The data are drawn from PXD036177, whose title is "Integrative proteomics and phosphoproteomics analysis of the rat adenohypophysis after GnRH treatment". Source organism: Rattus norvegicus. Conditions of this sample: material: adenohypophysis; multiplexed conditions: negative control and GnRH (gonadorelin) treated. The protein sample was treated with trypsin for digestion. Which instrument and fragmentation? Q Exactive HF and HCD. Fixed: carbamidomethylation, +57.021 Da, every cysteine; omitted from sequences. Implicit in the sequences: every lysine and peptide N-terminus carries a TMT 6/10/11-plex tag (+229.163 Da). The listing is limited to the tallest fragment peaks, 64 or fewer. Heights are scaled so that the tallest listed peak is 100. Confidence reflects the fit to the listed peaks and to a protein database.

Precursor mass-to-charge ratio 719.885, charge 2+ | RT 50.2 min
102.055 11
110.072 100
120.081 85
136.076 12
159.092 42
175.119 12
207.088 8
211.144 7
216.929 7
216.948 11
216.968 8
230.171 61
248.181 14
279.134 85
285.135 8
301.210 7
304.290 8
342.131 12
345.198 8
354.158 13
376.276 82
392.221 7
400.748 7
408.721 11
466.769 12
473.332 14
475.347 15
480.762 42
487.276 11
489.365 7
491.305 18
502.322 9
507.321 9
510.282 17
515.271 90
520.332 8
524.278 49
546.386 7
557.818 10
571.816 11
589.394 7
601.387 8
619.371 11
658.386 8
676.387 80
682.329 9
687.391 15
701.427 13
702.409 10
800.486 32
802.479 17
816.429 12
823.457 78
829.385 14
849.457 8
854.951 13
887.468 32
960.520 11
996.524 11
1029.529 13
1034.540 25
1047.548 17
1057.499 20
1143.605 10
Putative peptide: AFLDFHSLPY
Estimated probability: 95%
Alternatives: nothing close
Chemical formula: C68[13C]4H100N13[15N]O17; Explained intensity: 54%; Bonds covered: 6 of 9; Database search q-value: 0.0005; Peptide ends: one end was not made by the enzyme
Peaks accounted for:
110.072: imm. H
120.081: imm. F
136.076: imm. Y
211.144: internal LP
230.171: whole tag
279.134: y(2)
285.135: internal FH
301.210: b(1)
392.221: y(3)
480.762: b(6)^2
515.271: b(7)-18^2
524.278: b(7)^2
571.816: b(8)-18^2
658.386: b(4)-18
676.387: b(4)
823.457: b(5)
960.520: b(6)
1029.529: b(7)-18
1047.548: b(7)